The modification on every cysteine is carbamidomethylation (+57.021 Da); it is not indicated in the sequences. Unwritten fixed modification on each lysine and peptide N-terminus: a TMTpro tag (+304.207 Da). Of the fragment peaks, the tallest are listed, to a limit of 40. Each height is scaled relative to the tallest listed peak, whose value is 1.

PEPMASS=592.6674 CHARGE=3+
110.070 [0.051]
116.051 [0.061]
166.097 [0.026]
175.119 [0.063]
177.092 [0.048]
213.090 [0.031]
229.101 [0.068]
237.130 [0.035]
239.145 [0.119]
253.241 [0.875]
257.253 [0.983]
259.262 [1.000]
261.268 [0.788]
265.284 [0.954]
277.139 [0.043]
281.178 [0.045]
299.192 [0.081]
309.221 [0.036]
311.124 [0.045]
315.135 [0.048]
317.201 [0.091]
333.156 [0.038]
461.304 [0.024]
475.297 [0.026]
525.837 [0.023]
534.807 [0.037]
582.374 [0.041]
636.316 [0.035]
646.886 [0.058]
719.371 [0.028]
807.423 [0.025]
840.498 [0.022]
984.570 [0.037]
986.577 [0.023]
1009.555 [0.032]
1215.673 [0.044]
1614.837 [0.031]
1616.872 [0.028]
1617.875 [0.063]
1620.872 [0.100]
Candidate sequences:
1. ESDKFICIR | possible
Precursor neutral mass: 1774.980 Da
What each peak is: 175.119 (y1) | 534.807 (b4++) | 636.316 (b3) | 1215.673 (b5)

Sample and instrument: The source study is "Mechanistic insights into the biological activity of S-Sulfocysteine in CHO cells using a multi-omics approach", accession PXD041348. The sample was sourced from Cricetulus griseus. The sample: run type: fraction series; strain: CHO-K1 GS; material: cells; extract: tryptic peptides, high pH reversed-phase fraction; fraction: fraction 3. Digestion protease: trypsin. These spectra were measured on timsTOF Pro.